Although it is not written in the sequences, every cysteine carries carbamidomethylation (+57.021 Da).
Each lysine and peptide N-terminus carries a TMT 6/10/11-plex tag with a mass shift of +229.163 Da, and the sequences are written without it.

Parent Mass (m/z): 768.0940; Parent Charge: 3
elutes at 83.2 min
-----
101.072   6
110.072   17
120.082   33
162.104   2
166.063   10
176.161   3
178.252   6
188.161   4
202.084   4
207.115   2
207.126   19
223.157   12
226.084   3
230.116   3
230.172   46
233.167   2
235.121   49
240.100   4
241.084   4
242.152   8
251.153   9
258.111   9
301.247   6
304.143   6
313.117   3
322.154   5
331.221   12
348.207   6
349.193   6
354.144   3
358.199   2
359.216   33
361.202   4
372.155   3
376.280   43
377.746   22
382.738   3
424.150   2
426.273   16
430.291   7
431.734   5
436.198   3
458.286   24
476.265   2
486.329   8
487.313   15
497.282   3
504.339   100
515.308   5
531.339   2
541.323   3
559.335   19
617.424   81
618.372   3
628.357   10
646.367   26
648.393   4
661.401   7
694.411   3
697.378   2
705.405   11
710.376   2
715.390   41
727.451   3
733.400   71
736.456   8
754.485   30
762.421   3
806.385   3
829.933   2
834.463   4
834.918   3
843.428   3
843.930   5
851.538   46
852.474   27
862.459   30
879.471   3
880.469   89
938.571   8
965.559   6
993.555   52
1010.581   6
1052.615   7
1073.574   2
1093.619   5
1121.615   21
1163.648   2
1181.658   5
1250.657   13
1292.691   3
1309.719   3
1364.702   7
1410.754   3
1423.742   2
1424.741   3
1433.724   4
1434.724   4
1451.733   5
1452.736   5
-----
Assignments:
376.280,y1 +K
504.339,y2 +Q
617.424,y3 +I
754.485,y4 +H
377.746,y4++
851.538,y5 +P
426.273,y5++
938.571,y6 +S
1052.615,y7 +N
1181.658,y8 +E
1309.719,y9 +Q
359.216,b1 +E
458.286,b2 +V
559.335,b3 +T
646.367,b4 +S
733.400,b5 +S
880.469,b6 +F
993.555,b7 +L
1121.615,b8 +Q
1250.657,b9 +E
1364.702,b10 +N
1451.733,b11 +S
843.428,b13++ +PH
486.329,y2-H2O
487.313,y2-NH3
1163.648,y8-H2O
1292.691,y9-NH3
541.323,b3-H2O
628.357,b4-H2O
715.390,b5-H2O
862.459,b6-H2O
1433.724,b11-H2O
834.918,b13-NH3++
331.221,a1
430.291,a2
531.339,a3
618.372,a4
705.405,a5
852.474,a6
965.559,a7
1093.619,a8
1423.742,a11
762.421,parent-NH3+++
202.084,int(NS)
207.126,int(PH-CO)
223.157,int(HI-CO)
230.116,int(QE-CO)
235.121,int(PH)
240.100,int(QE-H2O)
242.152,int(LQ)
251.153,int(HI)
258.111,int(QE)
304.143,int(SPH-H2O)
322.154,int(SPH)
348.207,int(PHI)
354.144,int(QEN-H2O)
372.155,int(QEN)
436.198,int(NSPH)
476.265,int(PHIQ)
101.072,Imm-Q
110.072,Imm-H
120.082,Imm-F
230.172,intact tag
843.930,b13++ isotope
1424.741,a11 isotope
1434.724,b11-H2O isotope
1452.736,b11 isotope
Call: EVTSSFLQENSPHIQK
Certainty: secure
Modifications: only the fixed ones
Chemical formula: C96[13C]8H166N24[15N]2O32
Theoretical neutral mass: 2301.2371 Da
Mass error: +10.0 ppm
Share of listed intensity explained: 90%
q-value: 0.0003
From protein: Putative cell wall binding repeat 2-containing protein (Dhaf_2155, B8FS51)
Protein positions: 300-315
Measured neutral mass: 2301.260 Da
Stretches of unproven order: none

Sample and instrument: Sampled organism(s): Desulfitobacterium hafniense DCB-2. Experimental condition: strain: DCB-2; material: cells; extract: OFF-Gel peptide fraction; fraction: 05. Protease used: trypsin. Which instrument and fragmentation? Orbitrap Fusion Lumos and HCD.